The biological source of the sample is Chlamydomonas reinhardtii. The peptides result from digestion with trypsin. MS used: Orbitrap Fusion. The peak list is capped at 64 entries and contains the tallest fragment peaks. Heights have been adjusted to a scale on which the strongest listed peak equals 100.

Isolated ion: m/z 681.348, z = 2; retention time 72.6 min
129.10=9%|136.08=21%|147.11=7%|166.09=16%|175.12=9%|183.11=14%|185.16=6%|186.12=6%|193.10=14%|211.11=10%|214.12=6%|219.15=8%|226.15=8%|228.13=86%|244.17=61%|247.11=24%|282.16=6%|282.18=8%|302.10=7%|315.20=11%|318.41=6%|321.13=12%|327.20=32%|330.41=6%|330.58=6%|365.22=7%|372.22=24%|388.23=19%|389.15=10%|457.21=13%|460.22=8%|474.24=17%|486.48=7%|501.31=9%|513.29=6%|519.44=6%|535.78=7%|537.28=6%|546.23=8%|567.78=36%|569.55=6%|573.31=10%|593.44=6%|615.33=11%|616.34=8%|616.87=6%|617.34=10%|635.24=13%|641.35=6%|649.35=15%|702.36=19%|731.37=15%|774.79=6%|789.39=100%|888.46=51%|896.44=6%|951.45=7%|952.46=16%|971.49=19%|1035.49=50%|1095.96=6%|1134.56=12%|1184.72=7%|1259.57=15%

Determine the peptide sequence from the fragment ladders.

For precursor m/z 681.348 and charge 2+: neutral mass 1360.681 Da.

y ions read from the C-terminal end; the starting point is water plus a proton (19.018):
y1 147.11: +128.09 = K
y2 244.17: +97.06 = P
y3 315.20: +71.03 = A
y4 372.22: +57.02 = G
y6 615.33: +243.11 = possibly D + K, or G + W (order not shown)
y7 702.36: +87.03 = S
y8 789.39: +87.03 = S
y9 888.46: +99.07 = V
y10 1035.49: +147.03 = M(+15.99)
y11 1134.56: +99.07 = V
Intact peptide (MH+) less the final y ion: 227.13 = possibly A + R, or L/I + N, or Q + V (order not shown)

In the b series, reading runs from the N-terminus and begins at a proton (1.007):
b2 228.13: +227.12 = possibly A + R, or L/I + N, or Q + V (order not shown)
b3 327.20: +99.07 = V
b4 474.24: +147.04 = M(+15.99)
b5 573.31: +99.07 = V

So far the sequence reads <227.12>VM[Oxidation]VSS<243.11>GAPK, with masses in place of the unread parts.

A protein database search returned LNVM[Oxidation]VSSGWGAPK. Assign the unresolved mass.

227.12 = LN (calculated 227.127)
243.11 = GW (calculated 243.101)
Whole peptide: calculated 1360.681 Da, measured 1360.681.

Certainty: 0.99
Interpreted peaks:
mz,ion
147.11,y1
244.17,y2
315.20,y3
372.22,y4
615.33,y6
702.36,y7
789.39,y8
888.46,y9
1035.49,y10
1134.56,y11
567.78,y11++
228.13,b2
327.20,b3
474.24,b4
573.31,b5
129.10,y1-H2O
226.15,y2-H2O
971.49,y10-CH4SO
535.78,y11-CH4SO++
211.11,b2-NH3
457.21,b4-NH3
649.35,p-CH4SO++
186.12,internal NV-CO
214.12,internal NV
247.11,internal VM[Oxidation]
460.22,internal NVM[Oxidation]V
Likely also present: EDEEKLDEVGYDDIGGVR (3+), giving y1 175.12, y4 388.23, y5 501.31, y6 616.34, y7 731.37, y9 951.45